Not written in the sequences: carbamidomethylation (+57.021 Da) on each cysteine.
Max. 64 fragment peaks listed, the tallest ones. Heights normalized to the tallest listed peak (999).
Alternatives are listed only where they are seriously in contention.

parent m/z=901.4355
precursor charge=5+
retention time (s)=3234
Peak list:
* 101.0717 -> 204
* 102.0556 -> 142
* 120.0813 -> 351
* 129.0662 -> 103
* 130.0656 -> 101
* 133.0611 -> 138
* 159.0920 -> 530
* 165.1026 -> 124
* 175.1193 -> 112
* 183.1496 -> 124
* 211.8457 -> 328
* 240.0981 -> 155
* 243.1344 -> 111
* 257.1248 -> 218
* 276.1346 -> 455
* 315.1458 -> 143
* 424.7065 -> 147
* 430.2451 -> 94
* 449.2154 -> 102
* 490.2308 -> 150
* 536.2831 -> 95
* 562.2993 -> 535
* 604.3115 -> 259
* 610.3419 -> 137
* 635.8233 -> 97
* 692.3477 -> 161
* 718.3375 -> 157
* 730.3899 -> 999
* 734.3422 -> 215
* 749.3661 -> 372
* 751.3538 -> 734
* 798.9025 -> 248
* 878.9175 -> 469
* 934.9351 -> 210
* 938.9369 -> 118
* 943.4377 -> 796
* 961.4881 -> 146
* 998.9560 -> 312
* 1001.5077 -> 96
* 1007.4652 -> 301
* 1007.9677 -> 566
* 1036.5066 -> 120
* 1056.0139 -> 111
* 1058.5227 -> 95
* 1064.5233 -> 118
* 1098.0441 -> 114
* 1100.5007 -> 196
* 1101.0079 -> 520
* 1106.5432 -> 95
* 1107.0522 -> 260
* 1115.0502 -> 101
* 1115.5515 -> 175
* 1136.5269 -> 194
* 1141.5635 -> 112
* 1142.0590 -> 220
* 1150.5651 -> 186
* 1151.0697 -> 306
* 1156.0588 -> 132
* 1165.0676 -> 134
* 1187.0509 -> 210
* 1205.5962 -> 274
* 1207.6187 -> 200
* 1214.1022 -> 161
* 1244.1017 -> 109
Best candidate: LSM(ox)KRYELPAPSSGQKNDITAWQECVNNSMAQLEHQAVR
Estimated confidence: 0.60
Other candidates: none of these, 0.40
Precursor neutral mass: 4502.141 Da
Annotated peaks:
* 175.1193 = y1
* 610.3419 = y5
* 692.3477 = y12^2
* 749.3661 = y13^2
* 798.9025 = y14^2
* 878.9175 = y15^2
* 943.4377 = y16^2
* 1007.4652 = y17^2
* 1100.5007 = y18^2
* 934.9351 = y16-NH3^2
* 998.9560 = y17-NH3^2
* 449.2154 = internal-RYE
* 562.2993 = internal-RYEL
* 101.0717 = imm(Q)
* 102.0556 = imm(E)
* 159.0920 = imm(W)
* 1007.9677 = y17^2 iso1

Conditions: This one is from Homo sapiens. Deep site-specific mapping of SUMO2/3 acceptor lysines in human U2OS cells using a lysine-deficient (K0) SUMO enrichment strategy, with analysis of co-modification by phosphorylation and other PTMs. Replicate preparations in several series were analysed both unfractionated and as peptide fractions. Sample details: strain: U2OS; material: cells; method: Q Exactive HF; fraction: F5. Fragmentation | HCD.